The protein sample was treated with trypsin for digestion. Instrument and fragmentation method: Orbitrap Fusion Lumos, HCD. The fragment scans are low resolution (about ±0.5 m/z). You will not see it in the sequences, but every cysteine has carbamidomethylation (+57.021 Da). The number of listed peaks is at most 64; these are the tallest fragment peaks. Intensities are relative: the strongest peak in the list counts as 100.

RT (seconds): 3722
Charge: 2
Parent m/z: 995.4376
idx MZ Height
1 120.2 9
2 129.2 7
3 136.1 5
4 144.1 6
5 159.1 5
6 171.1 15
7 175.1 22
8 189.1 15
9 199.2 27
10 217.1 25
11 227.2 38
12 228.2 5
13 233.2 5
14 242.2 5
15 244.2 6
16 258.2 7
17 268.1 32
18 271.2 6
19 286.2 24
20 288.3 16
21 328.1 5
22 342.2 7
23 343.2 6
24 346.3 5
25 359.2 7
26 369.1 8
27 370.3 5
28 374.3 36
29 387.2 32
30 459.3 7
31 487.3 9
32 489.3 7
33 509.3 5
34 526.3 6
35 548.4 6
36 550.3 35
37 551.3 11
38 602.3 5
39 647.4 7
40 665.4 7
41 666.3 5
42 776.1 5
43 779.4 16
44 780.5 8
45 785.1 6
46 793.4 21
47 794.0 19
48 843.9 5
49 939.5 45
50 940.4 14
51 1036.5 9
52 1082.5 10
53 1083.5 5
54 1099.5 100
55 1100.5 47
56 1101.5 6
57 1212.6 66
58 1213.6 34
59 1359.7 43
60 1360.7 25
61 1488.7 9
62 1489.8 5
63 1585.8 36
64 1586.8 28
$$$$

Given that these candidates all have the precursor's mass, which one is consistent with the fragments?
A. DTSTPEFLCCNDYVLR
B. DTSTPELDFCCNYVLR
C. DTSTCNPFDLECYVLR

Option A.

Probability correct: 99%
Interpreted peaks: [(120.2, "immonium F"), (136.1, "immonium Y"), (175.1, "y1"), (189.1, "a2"), (199.2, "b2-H2O"), (217.1, "b2"), (271.2, "y2-NH3"), (286.2, "b3-H2O"), (288.3, "y2"), (387.2, "b4-H2O or y3"), (550.3, "y4"), (551.3, "y4+i"), (647.4, "y5-H2O"), (665.4, "y5"), (779.4, "y6"), (780.5, "y6+i"), (793.4, "y12^2"), (843.9, "y13^2"), (939.5, "y7"), (940.4, "y7+i"), (1082.5, "y8-NH3"), (1083.5, "y8-NH3+i"), (1099.5, "y8"), (1100.5, "y8+i"), (1212.6, "y9"), (1213.6, "y9+i"), (1359.7, "y10"), (1360.7, "y10+i"), (1488.7, "y11"), (1489.8, "y11+i"), (1585.8, "y12"), (1586.8, "y12+i")]